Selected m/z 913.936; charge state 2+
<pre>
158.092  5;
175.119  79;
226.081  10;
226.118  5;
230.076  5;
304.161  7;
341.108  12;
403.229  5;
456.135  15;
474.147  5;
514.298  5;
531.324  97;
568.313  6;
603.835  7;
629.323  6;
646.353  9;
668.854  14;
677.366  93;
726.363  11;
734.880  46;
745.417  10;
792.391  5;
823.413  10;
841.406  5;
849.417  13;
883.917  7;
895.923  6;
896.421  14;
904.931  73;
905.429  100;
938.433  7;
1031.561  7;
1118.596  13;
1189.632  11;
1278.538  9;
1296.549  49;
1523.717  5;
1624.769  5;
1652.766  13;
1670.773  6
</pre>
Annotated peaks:
ion	m/z
y1	175.119
y2	304.161
y3	403.229
y4	531.324
y5	646.353
y6	745.417
y9(2+)	568.313
y10(2+)	603.835
y11(2+)	677.366
y12(2+)	734.880
y13(2+)	792.391
y14(2+)	849.417
b4	474.147
b11	1296.549
b13	1523.717
b14	1652.766
y1-NH3	158.092
y4-NH3	514.298
y5-NH3	629.323
y8-NH3	1031.561
y9-NH3	1118.596
y10-NH3	1189.632
y11-NH3(2+)	668.854
y12-NH3(2+)	726.363
b2-H2O	226.081
b3-H2O	341.108
b4-H2O	456.135
b11-H2O	1278.538
a14	1624.769
parent-H2O(2+)	904.931
parent-NH3(2+)	905.429
internal ND	230.076
Candidate peptides: {"ENDDFASFRVDKVER": "99%"}
PTMs: none; Intensity explained: 93%; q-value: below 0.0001; Neutral mass: 1825.857 Da; Stretches of unproven order: S7-R9

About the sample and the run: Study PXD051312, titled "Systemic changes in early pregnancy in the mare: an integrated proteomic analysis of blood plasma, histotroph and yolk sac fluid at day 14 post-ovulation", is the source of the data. Biological source: Equus caballus. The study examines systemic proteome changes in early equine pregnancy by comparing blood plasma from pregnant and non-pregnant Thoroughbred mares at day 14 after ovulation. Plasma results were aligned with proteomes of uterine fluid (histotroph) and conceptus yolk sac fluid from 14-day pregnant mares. Plasma lysed in Na2CO3 with inhibitors, sonicated, urea/thiourea denatured, reduced (DTT), alkylated (iodoacetamide), Lys-C/trypsin digested, lipids precipitated with formic acid, desalted; processed in batches of 12; LC-MS/MS on Orbitrap (Exactive Plus / Exploris 480). Proteins were subjected to digestion with trypsin. The fragments were produced by HCD.